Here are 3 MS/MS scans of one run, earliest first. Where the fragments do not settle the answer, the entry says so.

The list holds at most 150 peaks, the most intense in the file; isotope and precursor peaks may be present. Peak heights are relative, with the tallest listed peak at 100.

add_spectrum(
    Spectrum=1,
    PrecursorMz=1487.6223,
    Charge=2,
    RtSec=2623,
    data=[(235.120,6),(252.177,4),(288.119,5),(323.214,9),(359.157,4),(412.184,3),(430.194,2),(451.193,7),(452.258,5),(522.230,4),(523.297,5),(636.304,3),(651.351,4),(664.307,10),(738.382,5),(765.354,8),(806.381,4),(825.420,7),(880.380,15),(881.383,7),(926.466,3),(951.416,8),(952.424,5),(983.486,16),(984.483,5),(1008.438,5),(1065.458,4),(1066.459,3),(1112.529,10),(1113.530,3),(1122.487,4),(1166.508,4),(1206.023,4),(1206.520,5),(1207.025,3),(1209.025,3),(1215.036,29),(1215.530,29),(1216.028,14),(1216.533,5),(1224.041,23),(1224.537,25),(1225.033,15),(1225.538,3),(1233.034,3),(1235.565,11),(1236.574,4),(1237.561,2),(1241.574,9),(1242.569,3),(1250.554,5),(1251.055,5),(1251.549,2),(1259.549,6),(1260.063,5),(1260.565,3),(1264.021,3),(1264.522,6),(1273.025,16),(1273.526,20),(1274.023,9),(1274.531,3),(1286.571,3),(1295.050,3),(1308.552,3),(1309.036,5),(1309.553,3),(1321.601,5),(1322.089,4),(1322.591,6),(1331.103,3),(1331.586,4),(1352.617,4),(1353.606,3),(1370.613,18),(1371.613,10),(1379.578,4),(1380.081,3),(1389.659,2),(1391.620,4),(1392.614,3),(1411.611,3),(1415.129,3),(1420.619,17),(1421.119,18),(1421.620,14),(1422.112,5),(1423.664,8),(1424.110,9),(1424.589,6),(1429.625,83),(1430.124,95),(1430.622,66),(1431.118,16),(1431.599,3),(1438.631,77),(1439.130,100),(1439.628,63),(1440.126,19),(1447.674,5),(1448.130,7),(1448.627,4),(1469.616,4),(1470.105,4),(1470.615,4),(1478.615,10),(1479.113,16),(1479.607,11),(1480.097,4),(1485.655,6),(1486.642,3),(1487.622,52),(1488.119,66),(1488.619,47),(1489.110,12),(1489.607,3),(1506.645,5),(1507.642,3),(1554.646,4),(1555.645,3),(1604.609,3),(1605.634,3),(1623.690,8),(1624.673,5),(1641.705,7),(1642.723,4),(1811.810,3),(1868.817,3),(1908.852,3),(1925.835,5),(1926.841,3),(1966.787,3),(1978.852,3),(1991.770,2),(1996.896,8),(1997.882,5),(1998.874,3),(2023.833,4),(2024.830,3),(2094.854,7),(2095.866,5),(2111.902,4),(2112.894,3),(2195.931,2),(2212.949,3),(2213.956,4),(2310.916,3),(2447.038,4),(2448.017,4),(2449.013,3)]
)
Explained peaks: 252.177 -> y2, 323.214 -> y3, 452.258 -> y4, 523.297 -> y5, 651.351 -> y6, 738.382 -> y7, 825.420 -> y8, 926.466 -> y9, 983.486 -> y10, 1112.529 -> y11, 1241.574 -> y12, 1370.613 -> y13, 1485.655 -> y14, 1966.787 -> y19, 2023.833 -> y20, 2094.854 -> y21, 2310.916 -> y23, 1273.025 -> y25^2, 1308.552 -> y26^2, 1379.578 -> y28^2, 288.119 -> b3, 359.157 -> b4, 430.194 -> b5, 664.307 -> b7, 765.354 -> b8, 880.380 -> b9, 951.416 -> b10, 1008.438 -> b11, 1065.458 -> b12, 1122.487 -> b13, 1235.565 -> b14, 1604.609 -> b17, 1991.770 -> b20, 1352.617 -> y13-18, 1554.646 -> y15-98, 1641.705 -> y16-98, 1811.810 -> y18-98, 1868.817 -> y19-98, 1925.835 -> y20-98, 1996.896 -> y21-98, 2111.902 -> y22-98, 2212.949 -> y23-98, 2447.038 -> y25-98, 1224.041 -> y25-98^2, 1264.021 -> y25-18^2, 1264.522 -> y25-17^2, 1259.549 -> y26-98^2, 412.184 -> b5-18, 1391.620 -> b16-98, 1506.645 -> b17-98, 1438.631 -> prec-98^2, 1478.615 -> prec-18^2, 1487.622 -> prec^2, 235.120 -> int(PH), 451.193 -> int(PHTD), 522.230 -> int(PHTDA), 881.383 -> b9 iso1, 952.424 -> b10 iso1, 984.483 -> y10 iso1, 1066.459 -> b12 iso1, 1113.530 -> y11 iso1, 1224.537 -> y25-98^2 iso1, 1225.033 -> y25-98^2 iso2, 1225.538 -> y25-98^2 iso3, 1236.574 -> b14 iso1, 1242.569 -> y12 iso1, 1273.526 -> y25^2 iso1, 1274.023 -> y25^2 iso2, 1274.531 -> y25^2 iso3, 1371.613 -> y13 iso1, 1380.081 -> y28^2 iso1, 1392.614 -> b16-98 iso1, 1439.130 -> prec-98^2 iso1, 1439.628 -> prec-98^2 iso2, 1440.126 -> prec-98^2 iso3, 1479.113 -> prec-18^2 iso1, 1479.607 -> prec-18^2 iso2, 1480.097 -> prec-18^2 iso3, 1488.119 -> prec^2 iso1, 1488.619 -> prec^2 iso2, 1489.110 -> prec^2 iso3, 1507.642 -> b17-98 iso1, 1555.645 -> y15-98 iso1, 1926.841 -> y20-98 iso1, 2024.830 -> y20 iso1, 2095.866 -> y21 iso1, 2112.894 -> y22-98 iso1, 2213.956 -> y23-98 iso1
Potential peptides: {"SEAAAPHTDAGGGLSS[Phospho]DEEEGTSSQAEAAR[Label:13C(6)]": "good"}
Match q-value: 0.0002
Source protein: DNA repair protein complementing XP-C cells (XPC, Q01831)

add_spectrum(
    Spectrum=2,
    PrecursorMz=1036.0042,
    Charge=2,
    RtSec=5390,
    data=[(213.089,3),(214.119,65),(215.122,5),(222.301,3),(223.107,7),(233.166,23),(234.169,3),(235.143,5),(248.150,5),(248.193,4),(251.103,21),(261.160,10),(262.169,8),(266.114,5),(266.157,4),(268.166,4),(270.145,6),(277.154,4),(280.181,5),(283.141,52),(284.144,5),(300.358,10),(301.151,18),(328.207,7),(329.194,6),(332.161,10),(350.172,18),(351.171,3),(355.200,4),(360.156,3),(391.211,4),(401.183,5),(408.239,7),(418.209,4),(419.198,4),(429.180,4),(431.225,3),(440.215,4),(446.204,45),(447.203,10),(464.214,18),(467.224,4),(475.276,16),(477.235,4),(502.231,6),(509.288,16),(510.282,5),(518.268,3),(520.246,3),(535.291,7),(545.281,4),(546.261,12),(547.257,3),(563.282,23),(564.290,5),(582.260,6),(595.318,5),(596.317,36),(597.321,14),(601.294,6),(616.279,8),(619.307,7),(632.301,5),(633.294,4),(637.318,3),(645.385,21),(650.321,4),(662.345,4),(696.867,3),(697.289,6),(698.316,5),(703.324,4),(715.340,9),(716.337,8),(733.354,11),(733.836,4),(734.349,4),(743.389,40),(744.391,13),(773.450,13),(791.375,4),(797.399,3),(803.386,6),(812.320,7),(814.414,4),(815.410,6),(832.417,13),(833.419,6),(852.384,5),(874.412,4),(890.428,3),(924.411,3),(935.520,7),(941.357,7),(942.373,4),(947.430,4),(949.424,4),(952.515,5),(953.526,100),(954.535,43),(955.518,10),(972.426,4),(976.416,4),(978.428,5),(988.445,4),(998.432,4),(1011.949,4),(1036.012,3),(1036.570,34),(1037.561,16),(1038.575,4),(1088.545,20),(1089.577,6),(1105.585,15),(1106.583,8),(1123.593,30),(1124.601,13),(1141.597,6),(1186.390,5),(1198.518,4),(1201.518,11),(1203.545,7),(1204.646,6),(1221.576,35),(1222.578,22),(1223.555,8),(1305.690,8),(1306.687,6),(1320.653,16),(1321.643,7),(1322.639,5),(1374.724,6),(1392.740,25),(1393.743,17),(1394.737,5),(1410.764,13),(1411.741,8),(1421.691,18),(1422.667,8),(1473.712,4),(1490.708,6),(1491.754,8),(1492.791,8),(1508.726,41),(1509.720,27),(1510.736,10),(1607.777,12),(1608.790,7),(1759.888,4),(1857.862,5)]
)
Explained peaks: 280.181 -> y2, 408.239 -> y3, 509.288 -> y4, 596.317 -> y5, 743.389 -> y6, 953.526 -> y8, 1221.576 -> y10, 1320.653 -> y11, 1421.691 -> y12, 1508.726 -> y13, 1607.777 -> y14, 214.119 -> b2, 301.151 -> b3, 464.214 -> b4, 563.282 -> b5, 650.321 -> b6, 262.169 -> y2-18, 391.211 -> y3-17, 935.520 -> y8-18, 1123.593 -> y10-98, 1490.708 -> y13-18, 283.141 -> b3-18, 446.204 -> b4-18, 546.261 -> b5-17, 632.301 -> b6-18, 633.294 -> b6-17, 733.354 -> b7-18, 832.417 -> b8-18, 1198.518 -> b11-17, 535.291 -> a5, 223.107 -> int(SY-28), 233.166 -> int(IF-28), 251.103 -> int(SY), 261.160 -> int(IF), 332.161 -> int(VSY-18), 350.172 -> int(VSY), 215.122 -> b2 iso1, 234.169 -> int(IF-28) iso1, 284.144 -> b3-18 iso1, 447.203 -> b4-18 iso1, 564.290 -> b5 iso1, 597.321 -> y5 iso1, 744.391 -> y6 iso1, 833.419 -> b8-18 iso1, 954.535 -> y8 iso1, 1124.601 -> y10-98 iso1, 1222.578 -> y10 iso1, 1509.720 -> y13 iso1, 1510.736 -> y13 iso2, 1608.790 -> y14 iso1
Potential peptides: {"NVSYVSTVST[Phospho]PIFSTQEK[Label:2H(4)]": "fair", "NVSYVSTVS[Phospho]TPIFSTQEK[Label:2H(4)]": "speculative"}
Source protein: Protein TASOR (TASOR, Q9UK61)

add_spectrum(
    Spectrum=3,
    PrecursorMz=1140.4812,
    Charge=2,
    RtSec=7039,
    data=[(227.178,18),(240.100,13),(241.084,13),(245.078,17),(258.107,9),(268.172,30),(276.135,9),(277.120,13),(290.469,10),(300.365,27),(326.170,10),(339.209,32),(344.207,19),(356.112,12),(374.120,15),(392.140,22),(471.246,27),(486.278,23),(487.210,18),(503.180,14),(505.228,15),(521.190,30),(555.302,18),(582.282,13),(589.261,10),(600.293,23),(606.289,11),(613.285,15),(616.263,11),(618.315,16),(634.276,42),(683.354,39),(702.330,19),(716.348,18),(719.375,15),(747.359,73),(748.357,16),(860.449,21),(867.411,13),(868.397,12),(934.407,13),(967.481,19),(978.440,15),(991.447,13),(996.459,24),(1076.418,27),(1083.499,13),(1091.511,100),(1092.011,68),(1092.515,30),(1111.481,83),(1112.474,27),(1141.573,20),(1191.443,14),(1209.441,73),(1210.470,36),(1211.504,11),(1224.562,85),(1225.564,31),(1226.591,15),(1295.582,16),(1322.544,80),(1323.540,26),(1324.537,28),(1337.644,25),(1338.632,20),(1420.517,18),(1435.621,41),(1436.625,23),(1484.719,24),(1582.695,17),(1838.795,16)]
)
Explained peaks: 268.172 -> y2, 339.209 -> y3, 486.278 -> y4, 1420.517 -> y11, 227.178 -> b2, 471.246 -> b4, 600.293 -> b5, 747.359 -> b6, 860.449 -> b7, 555.302 -> y5-98, 683.354 -> y6-98, 1322.544 -> y11-98, 1435.621 -> y12-98, 1582.695 -> y13-98, 582.282 -> b5-18, 356.112 -> int(EDE-18), 374.120 -> int(EDE), 505.228 -> int(DEFI), 521.190 -> int(EDEF), 748.357 -> b6 iso1, 1323.540 -> y11-98 iso1, 1324.537 -> y11-98 iso2, 1436.625 -> y12-98 iso1
Potential peptides: {"LIEDEFIIDES[Phospho]DQS[Phospho]FASR[Label:13C(6)]": "firm"}
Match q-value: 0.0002
Source protein: Centromere protein C (CENPC, Q03188)

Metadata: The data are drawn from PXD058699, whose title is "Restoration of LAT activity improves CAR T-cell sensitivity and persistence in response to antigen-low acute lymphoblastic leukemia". Origin (species): Homo sapiens. SDS/TCEP lysis, SP3 digestion with Lys-C/trypsin, TiO2 then Fe-NTA phosphopeptide enrichment, high-pH C18 fractionation into 12 concatenated fractions; SILAC (light/medium/heavy) analysed on Q Exactive HF-X. Conditions of this sample: strain: Jurkat (CD22BBz CAR clone) co-incubated with NALM6; material: cells; time: 15 min co-incubation; extract: phosphopeptides (TiO2 and Fe-NTA enrichment); fraction: high pH fraction 6. enzyme=trypsin. For these measurements the instrument was Q Exactive HF-X and fragmentation was done by HCD.